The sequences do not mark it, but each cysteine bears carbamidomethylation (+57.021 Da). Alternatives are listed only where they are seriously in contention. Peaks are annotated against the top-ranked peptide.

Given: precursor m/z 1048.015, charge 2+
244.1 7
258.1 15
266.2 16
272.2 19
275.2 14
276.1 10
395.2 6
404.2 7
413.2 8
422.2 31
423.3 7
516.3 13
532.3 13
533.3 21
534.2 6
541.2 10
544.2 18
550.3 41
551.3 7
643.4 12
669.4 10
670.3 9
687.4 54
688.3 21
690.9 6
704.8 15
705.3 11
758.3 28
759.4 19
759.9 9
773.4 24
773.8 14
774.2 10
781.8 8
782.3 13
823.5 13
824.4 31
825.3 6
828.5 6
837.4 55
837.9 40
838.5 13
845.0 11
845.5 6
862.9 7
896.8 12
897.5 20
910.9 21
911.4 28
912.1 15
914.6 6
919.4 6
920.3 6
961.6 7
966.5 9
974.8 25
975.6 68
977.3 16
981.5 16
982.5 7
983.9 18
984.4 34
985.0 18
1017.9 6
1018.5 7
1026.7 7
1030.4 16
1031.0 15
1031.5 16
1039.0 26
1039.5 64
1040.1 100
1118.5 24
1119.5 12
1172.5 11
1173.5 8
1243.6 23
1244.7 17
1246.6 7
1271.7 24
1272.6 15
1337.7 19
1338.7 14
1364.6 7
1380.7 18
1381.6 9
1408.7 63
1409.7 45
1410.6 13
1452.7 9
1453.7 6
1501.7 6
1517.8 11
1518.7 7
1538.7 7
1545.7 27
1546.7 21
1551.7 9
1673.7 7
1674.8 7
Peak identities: 1039.5 prec-H2O^2 | 1408.7 b_13 | 837.4 b_15^2 | 687.4 y_5 | 1409.7 b_13 iso1 | 550.3 y_4 | 824.4 y_6 | 422.2 y_3 | 758.3 b_7 | 1545.7 b_14 | 1271.7 b_12 | 773.4 b_14^2 | 1243.6 a_12 | 1546.7 b_14 iso1 | 688.3 y_5 iso1 | 910.9 b_16^2 | 533.3 y_4-NH3 | 897.5 b_8-NH3 | 1337.7 y_11 | 1380.7 a_13 | 544.2 b_5 | 704.8 b_13^2 | 1272.6 b_12 iso1 | 258.1 y_2-NH3 | 1338.7 y_11 iso1 | 275.2 y_2 | 516.3 a_5 | 532.3 y_4-H2O | 643.4 b_6 | 1172.5 b_11 | 1517.8 a_14 | 845.0 y_14^2 | 669.4 y_11^2 or y_5-H2O | 1452.7 y_12 | 1551.7 y_13 | 1173.5 b_11 iso1 | 551.3 y_4 iso1 | 423.3 y_3 iso1 | 404.2 y_3-H2O | 1673.7 b_15 | 244.1 b_3 | 1674.8 b_15 iso1 | 1453.7 y_12 iso1 | 914.6 b_8 | 825.3 y_6 iso1 | 534.2 y_4-NH3 iso1
Interpretation: AATYHVDRSGNVHHQFQK
Probability: 99%
Also possible: none in contention
Mods: none
Chemical formula: C91H135N31O27
Bonds covered: 12 of 17
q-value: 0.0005
Precursor neutral mass: 2094.015 Da
Order not shown by the fragments: A1-T3, S9-N11, Q17-K18

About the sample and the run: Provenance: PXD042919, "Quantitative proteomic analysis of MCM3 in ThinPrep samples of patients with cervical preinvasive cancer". The sample material stems from Homo sapiens. The peptides result from digestion with trypsin. The fragment scans are low resolution (about ±0.5 m/z).